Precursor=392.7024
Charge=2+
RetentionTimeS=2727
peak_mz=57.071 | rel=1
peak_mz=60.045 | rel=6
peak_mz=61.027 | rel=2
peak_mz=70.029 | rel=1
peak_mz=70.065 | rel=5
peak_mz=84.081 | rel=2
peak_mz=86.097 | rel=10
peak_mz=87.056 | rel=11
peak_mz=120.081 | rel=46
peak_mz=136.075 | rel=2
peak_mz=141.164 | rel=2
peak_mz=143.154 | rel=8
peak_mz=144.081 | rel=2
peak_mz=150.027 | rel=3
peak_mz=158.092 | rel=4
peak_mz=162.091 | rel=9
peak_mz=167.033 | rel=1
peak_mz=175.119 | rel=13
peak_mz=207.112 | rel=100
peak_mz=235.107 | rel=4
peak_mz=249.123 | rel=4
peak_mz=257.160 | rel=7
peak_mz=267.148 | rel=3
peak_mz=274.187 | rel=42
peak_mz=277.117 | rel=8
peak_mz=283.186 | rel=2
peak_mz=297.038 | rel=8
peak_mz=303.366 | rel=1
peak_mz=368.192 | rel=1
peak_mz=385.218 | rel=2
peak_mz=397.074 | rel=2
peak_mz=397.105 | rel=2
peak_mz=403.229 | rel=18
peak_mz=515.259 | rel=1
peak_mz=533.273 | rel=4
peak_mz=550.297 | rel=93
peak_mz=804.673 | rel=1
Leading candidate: not identified

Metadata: Material from Schistosoma mansoni was analysed. Sample conditions: material: esophageal fragment of adult worm; time: adult, 45 days after mouse infection. Digestion was done with trypsin. The instrument used was Q Exactive HF.